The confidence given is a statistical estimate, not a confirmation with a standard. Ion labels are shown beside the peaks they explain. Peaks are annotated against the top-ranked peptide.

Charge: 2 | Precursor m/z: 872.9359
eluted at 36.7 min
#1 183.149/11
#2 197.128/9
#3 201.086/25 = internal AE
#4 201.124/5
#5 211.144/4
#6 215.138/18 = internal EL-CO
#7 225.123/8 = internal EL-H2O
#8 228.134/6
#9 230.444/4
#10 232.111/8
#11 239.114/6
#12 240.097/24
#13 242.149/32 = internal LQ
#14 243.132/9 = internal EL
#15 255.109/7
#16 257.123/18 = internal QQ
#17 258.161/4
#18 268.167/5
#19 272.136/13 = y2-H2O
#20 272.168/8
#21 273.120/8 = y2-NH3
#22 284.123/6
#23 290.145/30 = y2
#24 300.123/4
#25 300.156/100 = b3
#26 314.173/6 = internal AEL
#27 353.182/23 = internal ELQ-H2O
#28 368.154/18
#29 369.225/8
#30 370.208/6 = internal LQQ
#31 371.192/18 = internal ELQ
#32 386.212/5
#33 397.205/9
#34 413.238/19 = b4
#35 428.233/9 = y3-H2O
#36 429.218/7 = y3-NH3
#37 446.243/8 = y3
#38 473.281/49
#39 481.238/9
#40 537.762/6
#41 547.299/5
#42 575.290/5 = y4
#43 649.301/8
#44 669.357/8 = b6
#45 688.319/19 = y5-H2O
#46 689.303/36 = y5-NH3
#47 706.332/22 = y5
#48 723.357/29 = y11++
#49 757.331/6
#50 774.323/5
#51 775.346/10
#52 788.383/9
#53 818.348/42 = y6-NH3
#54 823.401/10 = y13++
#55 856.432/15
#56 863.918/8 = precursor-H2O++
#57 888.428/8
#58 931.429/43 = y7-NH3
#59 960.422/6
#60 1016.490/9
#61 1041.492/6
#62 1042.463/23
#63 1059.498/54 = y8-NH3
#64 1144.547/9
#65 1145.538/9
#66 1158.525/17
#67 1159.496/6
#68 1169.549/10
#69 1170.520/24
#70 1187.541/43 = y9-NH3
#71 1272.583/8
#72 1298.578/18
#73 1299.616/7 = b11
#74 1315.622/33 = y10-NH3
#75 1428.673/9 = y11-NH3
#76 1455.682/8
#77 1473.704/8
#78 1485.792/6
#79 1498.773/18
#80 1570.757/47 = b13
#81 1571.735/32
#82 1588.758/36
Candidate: VAELQQQLEMERDR
Chance of being right: 0.99
PTMs: none | Elemental formula: C71H121N23O26S | Intensity explained: 59% | Bonds covered: 9 of 13 | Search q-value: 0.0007 | Protein match: Uncharacterized protein (LMXM_31_2220, E9B303) | Species: Leishmania mexicana | Stretches of unproven order: A2-E3, Q7-E9

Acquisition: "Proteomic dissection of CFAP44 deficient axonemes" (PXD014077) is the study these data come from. Organism: Leishmania mexicana MHOM/GT/2001/U1103. Sample conditions: strain: MHOM/GT/2001/U1103 Cas9 T7; material: flagellar skeletons (axonemes) of promastigotes; genotype: parental (Cas9 T7); extract: detergent- and salt-insoluble flagellar skeleton fraction. The proteins had been digested by trypsin. Instrument and fragmentation method: Q Exactive, HCD.